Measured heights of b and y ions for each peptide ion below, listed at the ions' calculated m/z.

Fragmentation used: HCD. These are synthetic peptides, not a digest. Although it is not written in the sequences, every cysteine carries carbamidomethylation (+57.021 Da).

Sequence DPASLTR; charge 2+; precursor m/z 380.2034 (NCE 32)
175.119 0.22 "y1"
213.087 0.26 "b2"
276.167 0.21 "y2"
284.124 0.09 "b3"
322.690 0.21 "y6 2+"
371.156 0.01 "b4"
389.251 0.20 "y3"
476.283 0.79 "y4"
547.320 1.00 "y5"
644.373 0.06 "y6"

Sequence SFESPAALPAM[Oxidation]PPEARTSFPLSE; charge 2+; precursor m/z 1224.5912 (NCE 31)
235.108 0.14 "b2"
348.177 0.02 "y3"
364.150 0.13 "b3"
445.229 0.27 "y4"
451.182 0.09 "b4"
548.235 0.02 "b5"
592.298 0.06 "y5"
617.309 0.02 "y11 2+"
619.272 0.07 "b6"
665.836 0.06 "y12 2+"
690.309 0.28 "b7"
803.393 0.38 "b8"
823.398 0.09 "y15 2+"
879.940 0.04 "y16 2+"
900.446 0.02 "b9"
936.479 0.04 "y8"
971.483 0.04 "b10"
999.504 0.08 "y19 2+"
1007.516 0.13 "y9"
1118.519 0.07 "b11"
1136.558 0.03 "y10"
1233.611 0.07 "y11"
1330.664 0.98 "y12"
1477.699 0.06 "y13"
1548.736 0.03 "y14"
1645.789 1.00 "y15"
1758.873 0.12 "y16"
1829.910 0.03 "y17"
1900.947 0.02 "y18"
1998.000 0.04 "y19"

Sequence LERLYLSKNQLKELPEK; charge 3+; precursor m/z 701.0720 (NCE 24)
147.113 0.35 "y1"
276.155 0.09 "y2"
373.208 0.68 "y3"
399.235 0.07 "b3"
486.292 0.29 "y4"
492.790 0.05 "y8 2+"
502.300 0.09 "b8 2+"
549.811 0.40 "y9 2+"
559.322 0.18 "b9 2+"
613.859 0.10 "y10 2+"
615.335 0.20 "y5"
623.351 0.20 "b10 2+"
657.375 0.16 "y11 2+"
675.382 0.10 "b5"
679.893 0.25 "b11 2+"
743.430 0.32 "y6"
743.941 0.27 "b12 2+"
788.466 0.23 "b6"
795.448 0.05 "y13 2+"
808.462 0.47 "b13 2+"
851.991 0.05 "y14 2+"
856.514 0.29 "y7"
865.004 1.00 "b14 2+"
875.499 0.20 "b7"
913.530 0.09 "b15 2+"
978.052 0.80 "b16 2+"
984.572 0.11 "y8"
1003.594 0.26 "b8"
1098.615 0.15 "y9"

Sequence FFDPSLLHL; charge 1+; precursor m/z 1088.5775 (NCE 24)
269.161 0.22 "y2"
382.245 0.15 "y3"
495.329 0.04 "y4"
679.414 1.00 "y6"
707.340 0.11 "b6"
794.441 0.10 "y7"
820.424 0.43 "b7"
957.483 0.52 "b8"

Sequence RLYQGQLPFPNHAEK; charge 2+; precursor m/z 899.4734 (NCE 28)
147.113 0.14 "y1"
347.193 0.21 "y3"
484.251 0.21 "y4"
695.347 0.74 "y6"
726.381 0.47 "b12 2+"
746.394 0.15 "b6"
761.899 0.47 "b13 2+"
826.421 1.00 "b14 2+"
859.478 0.67 "b7"
939.468 0.48 "y8"
1103.600 0.81 "b9"
1314.695 0.39 "b11"

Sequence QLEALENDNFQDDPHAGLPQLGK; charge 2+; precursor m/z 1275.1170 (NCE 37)
147.113 0.05 "y1"
204.134 0.14 "y2"
242.150 0.24 "b2"
317.218 0.32 "y3"
371.193 0.28 "b3"
442.230 0.15 "b4"
445.277 0.05 "y4"
542.330 1.00 "y5"
555.314 0.04 "b5"
655.414 0.07 "y6"
684.356 0.02 "b6"
712.435 0.16 "y7"
783.472 0.18 "y8"
920.531 0.07 "y9"
1017.584 0.62 "y10"
1132.611 0.03 "y11"
1247.638 0.03 "y12"
1375.696 0.02 "y13"
1522.765 0.01 "y14"
1636.808 0.01 "y15"

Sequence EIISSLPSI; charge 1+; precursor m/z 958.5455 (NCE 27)
132.102 0.01 "y1"
219.134 0.05 "y2"
243.134 0.32 "b2"
316.187 1.00 "y3"
356.218 0.36 "b3"
429.271 0.22 "y4"
443.250 0.17 "b4"
516.303 0.01 "y5"
530.282 0.49 "b5"
603.335 0.03 "y6"
643.366 0.20 "b6"
716.419 0.03 "y7"
740.419 0.02 "b7"
827.451 0.01 "b8"

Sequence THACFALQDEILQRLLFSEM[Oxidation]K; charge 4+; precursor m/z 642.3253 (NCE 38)
147.113 0.24 "y1"
239.114 0.33 "b2"
294.148 0.33 "y2"
309.129 0.05 "b5 2+"
310.151 0.29 "b3"
344.647 0.12 "b6 2+"
423.191 0.04 "y3"
470.182 0.38 "b4"
510.223 0.18 "y4"
584.313 0.05 "y9 2+"
617.250 0.54 "b5"
640.855 0.16 "y10 2+"
657.291 0.15 "y5"
688.287 1.00 "b6"
697.397 0.10 "y11 2+"
770.375 0.05 "y6"
801.371 0.25 "b7"
819.432 0.19 "y13 2+"
883.459 0.09 "y7"
883.461 0.09 "y14 2+"

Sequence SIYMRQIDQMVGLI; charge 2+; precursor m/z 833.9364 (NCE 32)
132.102 0.21 "y1"
201.123 0.26 "b2"
245.186 0.26 "y2"
302.207 0.08 "y3"
364.187 0.15 "b3"
568.282 0.62 "b9 2+"
633.802 0.25 "b10 2+"
779.387 0.07 "b6"
892.471 0.25 "b7"
1007.498 0.85 "b8"
1135.556 1.00 "b9"
1172.646 0.06 "y10"
1266.597 0.84 "b10"
1365.665 0.36 "b11"
1422.687 0.74 "b12"

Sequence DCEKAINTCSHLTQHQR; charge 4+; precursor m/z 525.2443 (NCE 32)
175.119 0.19 "y1"
220.622 0.10 "y3 2+"
276.065 0.32 "b2"
302.623 0.03 "b5 2+"
303.178 0.27 "y2"
307.167 0.02 "y7 3+"
335.175 0.06 "y5 2+"
359.165 0.02 "b6 2+"
389.521 0.04 "y9 3+"
391.717 0.10 "y6 2+"
405.107 0.15 "b3"
416.187 0.05 "b7 2+"
423.204 0.18 "y10 3+"
440.236 0.34 "y3"
460.246 0.30 "y7 2+"
461.218 0.07 "y11 3+"
466.711 0.07 "b8 2+"
498.913 0.04 "y12 3+"
503.762 0.50 "y8 2+"
533.202 0.16 "b4"
565.290 0.17 "y14 3+"
568.295 0.24 "y4"
583.778 0.71 "y9 2+"
599.267 0.04 "b15 3+"
604.240 0.66 "b5"
608.304 0.23 "y15 3+"
634.302 0.95 "y10 2+"
658.772 0.03 "b11 2+"
661.648 0.15 "y16 3+"
669.343 0.60 "y5"
691.323 1.00 "y11 2+"
717.324 0.26 "b6"
747.865 0.19 "y12 2+"
765.837 0.02 "b13 2+"
782.427 0.31 "y6"
783.384 0.39 "y13 2+"
829.867 0.03 "b14 2+"
831.367 0.08 "b7"
847.431 0.02 "y14 2+"
919.486 0.09 "y7"
932.414 0.02 "b8"
1006.518 0.07 "y8"

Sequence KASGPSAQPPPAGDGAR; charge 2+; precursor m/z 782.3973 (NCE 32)
303.178 0.23 "y3"
599.315 0.07 "b7"
643.316 0.06 "y7"
727.373 0.31 "b8"
740.369 0.09 "y8"
837.421 1.00 "y9"
965.480 0.08 "y10"
1036.517 0.06 "y11"
1123.549 0.07 "y12"
1220.602 0.06 "y13"
1261.617 0.04 "b14"
1364.655 0.04 "y15"

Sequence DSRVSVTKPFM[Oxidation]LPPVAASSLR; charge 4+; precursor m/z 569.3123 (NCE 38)
175.119 0.37 "y1"
288.203 0.10 "y2"
375.235 0.15 "y3"
400.735 0.10 "y8 2+"
422.217 0.13 "b11 3+"
449.261 0.11 "y9 2+"
458.236 0.06 "b4"
462.267 0.58 "y4"
533.304 0.61 "y5"
545.268 0.11 "b5"
559.304 0.27 "b10 2+"
604.341 1.00 "y6"
606.338 0.05 "y17 3+"
632.821 0.26 "b11 2+"
644.336 0.27 "b6"
689.363 0.64 "b12 2+"
701.382 0.05 "y13 2+"
703.410 0.23 "y7"
737.890 0.04 "b13 2+"
745.384 0.27 "b7"
765.429 0.05 "y14 2+"
800.462 0.34 "y8"
835.950 0.06 "b15 2+"
873.479 0.10 "b8"